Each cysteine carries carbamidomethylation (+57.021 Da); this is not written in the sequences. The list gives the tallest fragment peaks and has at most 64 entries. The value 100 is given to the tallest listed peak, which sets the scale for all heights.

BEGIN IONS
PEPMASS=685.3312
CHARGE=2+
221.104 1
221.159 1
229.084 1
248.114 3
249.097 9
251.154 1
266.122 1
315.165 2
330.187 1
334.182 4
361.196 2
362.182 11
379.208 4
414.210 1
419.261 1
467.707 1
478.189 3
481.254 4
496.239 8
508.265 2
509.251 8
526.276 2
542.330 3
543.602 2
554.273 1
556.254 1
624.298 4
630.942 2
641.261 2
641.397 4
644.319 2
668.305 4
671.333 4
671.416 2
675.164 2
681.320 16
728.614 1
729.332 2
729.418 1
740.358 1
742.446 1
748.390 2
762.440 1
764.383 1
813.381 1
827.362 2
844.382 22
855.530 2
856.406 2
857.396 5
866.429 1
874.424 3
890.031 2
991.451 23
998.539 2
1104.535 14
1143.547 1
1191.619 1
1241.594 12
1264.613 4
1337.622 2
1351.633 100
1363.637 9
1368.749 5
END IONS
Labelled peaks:
496.239	y4
624.298	y5
681.320	y6
844.382	y7
991.451	y8
1104.535	y9
1241.594	y10
266.122	b2
379.208	b3
526.276	b4
874.424	b7
315.165	y3-18
827.362	y7-17
248.114	b2-18
249.097	b2-17
361.196	b3-18
362.182	b3-17
508.265	b4-18
509.251	b4-17
671.333	b5-18
729.332	b6-17
856.406	b7-18
857.396	b7-17
478.189	internal-GQYE
Peptide: QHLFYGQYEGK
Estimated confidence: confident
Alternatives: n/a
PTMs: none | Molecular formula: C64H88N16O18 | Calculated mass: 1368.6463 Da | Error: +1.2 ppm | Bonds covered: 7 of 10 | Measured neutral mass: 1368.648 Da | Order not shown by the fragments: Y8-K11

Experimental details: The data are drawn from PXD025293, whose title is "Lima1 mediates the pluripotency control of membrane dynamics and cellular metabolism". The sample was prepared from Mus musculus. Conditions of this sample: treatment: proximity-dependent biotinylation of Lima1 interactors; extract: anti-biotin antibody enrichment of biotinylated peptides. The protein sample was treated with trypsin for digestion. These spectra were measured on timsTOF Pro. The software merged each recognised isotope cluster into one peak at charge 1.